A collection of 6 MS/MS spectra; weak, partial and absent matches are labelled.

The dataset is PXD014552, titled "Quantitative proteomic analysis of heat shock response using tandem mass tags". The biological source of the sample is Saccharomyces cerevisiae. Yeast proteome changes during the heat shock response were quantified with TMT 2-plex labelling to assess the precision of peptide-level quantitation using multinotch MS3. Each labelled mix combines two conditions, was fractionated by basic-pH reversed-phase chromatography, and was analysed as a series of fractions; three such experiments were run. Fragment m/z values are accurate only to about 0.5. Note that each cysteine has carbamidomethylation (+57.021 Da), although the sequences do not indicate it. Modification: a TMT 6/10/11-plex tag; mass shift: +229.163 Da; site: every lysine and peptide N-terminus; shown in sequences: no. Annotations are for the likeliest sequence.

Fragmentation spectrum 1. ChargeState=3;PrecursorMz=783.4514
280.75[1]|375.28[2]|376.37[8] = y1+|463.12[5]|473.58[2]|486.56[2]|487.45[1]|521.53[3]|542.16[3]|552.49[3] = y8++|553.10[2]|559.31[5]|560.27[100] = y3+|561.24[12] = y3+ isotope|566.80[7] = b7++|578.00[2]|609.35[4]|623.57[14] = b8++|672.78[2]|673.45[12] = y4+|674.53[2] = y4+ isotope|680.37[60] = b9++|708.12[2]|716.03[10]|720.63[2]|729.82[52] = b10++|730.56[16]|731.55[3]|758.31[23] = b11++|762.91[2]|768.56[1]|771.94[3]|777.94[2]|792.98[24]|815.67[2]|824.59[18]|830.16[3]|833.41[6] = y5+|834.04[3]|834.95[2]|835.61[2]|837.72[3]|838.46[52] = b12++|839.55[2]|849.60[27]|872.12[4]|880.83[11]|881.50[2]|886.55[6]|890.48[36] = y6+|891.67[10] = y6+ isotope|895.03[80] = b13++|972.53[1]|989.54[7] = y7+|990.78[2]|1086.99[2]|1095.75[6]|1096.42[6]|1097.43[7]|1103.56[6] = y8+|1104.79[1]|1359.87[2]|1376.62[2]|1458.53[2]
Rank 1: GKLGGTCLNVGCIPSK
Conf.: very strong, 99%
Modified residues: only the fixed ones
Error: -0.0 ppm
Organism: Saccharomyces cerevisiae

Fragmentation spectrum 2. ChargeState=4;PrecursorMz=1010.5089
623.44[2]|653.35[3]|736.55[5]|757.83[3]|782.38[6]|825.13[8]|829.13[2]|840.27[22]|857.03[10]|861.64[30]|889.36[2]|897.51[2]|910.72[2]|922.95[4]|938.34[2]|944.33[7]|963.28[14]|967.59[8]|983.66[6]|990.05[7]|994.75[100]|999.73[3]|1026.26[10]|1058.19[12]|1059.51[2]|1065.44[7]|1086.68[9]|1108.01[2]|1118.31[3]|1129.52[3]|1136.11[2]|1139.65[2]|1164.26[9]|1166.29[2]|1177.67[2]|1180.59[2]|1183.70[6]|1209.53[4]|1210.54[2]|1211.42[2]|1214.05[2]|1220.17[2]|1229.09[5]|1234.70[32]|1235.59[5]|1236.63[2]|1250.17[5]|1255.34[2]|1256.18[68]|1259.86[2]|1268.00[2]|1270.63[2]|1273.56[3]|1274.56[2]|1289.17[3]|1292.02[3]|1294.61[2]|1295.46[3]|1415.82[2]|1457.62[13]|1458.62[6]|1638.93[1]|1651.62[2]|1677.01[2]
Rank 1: no peptide assigned

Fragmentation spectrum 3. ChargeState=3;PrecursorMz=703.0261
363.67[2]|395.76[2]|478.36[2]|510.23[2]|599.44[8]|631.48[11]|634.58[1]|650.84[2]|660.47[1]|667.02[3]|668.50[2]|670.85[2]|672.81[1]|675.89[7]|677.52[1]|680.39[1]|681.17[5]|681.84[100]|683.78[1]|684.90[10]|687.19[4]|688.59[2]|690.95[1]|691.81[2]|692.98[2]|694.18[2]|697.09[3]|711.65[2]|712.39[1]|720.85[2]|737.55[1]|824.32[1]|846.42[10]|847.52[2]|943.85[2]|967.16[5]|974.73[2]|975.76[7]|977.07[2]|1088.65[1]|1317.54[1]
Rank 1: unidentified

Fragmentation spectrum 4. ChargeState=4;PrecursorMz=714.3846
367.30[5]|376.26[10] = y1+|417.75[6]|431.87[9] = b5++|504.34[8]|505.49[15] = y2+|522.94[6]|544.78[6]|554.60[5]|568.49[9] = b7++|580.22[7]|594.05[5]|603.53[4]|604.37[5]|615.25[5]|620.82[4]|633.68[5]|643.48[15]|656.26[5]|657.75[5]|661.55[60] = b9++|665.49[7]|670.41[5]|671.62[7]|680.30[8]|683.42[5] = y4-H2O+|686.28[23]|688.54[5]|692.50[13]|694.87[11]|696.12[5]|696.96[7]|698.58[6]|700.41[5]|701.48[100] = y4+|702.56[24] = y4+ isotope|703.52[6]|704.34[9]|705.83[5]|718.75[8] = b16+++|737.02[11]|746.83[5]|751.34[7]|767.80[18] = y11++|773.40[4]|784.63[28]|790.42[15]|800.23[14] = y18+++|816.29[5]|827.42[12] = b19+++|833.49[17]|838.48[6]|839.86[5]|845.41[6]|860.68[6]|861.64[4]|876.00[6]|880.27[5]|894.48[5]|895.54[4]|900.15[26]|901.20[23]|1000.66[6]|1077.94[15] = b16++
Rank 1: ARFEELCADLFRSTLDPVEK
Conf.: very strong, 99%
Modified residues: only the fixed ones
Error: -0.3 ppm

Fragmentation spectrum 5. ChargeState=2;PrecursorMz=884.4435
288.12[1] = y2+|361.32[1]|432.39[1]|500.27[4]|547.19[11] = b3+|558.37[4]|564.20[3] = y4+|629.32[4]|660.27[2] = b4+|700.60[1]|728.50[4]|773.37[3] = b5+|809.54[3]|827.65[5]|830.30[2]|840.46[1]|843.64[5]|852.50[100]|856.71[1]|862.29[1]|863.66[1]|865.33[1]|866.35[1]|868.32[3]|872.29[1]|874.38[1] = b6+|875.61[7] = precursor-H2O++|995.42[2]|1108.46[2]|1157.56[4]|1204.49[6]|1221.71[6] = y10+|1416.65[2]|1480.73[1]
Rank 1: MADLLTNTDM(+15.99)EIR
Conf.: very strong, 99%
Modified residues: oxidation on M10
Error: -1.2 ppm
Organism: Saccharomyces cerevisiae

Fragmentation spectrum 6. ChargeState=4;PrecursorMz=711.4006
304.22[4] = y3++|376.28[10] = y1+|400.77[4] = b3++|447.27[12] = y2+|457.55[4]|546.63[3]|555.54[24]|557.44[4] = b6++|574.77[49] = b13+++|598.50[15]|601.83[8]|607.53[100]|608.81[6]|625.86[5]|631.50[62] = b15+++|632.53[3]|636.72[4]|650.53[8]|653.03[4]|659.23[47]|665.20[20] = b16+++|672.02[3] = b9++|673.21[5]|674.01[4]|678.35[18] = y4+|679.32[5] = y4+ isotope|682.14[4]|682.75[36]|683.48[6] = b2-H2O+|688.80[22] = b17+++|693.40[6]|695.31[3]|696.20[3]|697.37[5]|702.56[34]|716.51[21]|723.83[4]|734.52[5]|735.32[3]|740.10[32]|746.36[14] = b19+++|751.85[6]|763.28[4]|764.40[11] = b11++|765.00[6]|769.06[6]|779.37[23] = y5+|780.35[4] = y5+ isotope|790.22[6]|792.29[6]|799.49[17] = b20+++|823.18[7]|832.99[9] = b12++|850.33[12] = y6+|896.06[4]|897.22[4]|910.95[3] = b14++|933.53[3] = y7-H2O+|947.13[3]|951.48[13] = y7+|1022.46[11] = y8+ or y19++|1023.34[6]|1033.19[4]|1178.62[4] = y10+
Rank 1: KNVIAETGAGQHGVATATACAK
Conf.: very strong, 99%
Modified residues: only the fixed ones
Error: -0.2 ppm
Organism: Saccharomyces cerevisiae